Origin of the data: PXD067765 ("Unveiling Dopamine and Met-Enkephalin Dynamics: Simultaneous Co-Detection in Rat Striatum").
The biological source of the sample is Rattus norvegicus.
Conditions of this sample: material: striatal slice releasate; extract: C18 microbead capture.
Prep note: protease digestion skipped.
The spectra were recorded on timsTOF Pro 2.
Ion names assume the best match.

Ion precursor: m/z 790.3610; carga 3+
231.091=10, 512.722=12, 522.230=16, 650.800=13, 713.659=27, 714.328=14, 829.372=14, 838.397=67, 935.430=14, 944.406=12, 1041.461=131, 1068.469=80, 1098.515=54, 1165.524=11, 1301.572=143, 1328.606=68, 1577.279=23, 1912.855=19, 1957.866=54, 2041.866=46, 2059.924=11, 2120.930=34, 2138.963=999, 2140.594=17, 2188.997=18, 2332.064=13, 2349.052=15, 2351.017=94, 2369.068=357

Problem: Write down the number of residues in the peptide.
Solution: The peptide is 19 residues long.

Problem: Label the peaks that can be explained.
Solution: {"829.372": "y6", "944.406": "y7 +D", "1041.461": "y8 +P", "1301.572": "y10 +PY", "2138.963": "y17", "713.659": "y17^3+", "231.091": "b2 +TE", "1068.469": "b9", "1165.524": "b10 +P", "1328.606": "b11 +Y", "1912.855": "b16", "2059.924": "b17 +F", "512.722": "y8-NH3^2+", "2120.930": "y17-H2O", "2369.068": "precursor"}

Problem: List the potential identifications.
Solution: TEPEQREPTPYPDERSFQY
How sure: secure, 99%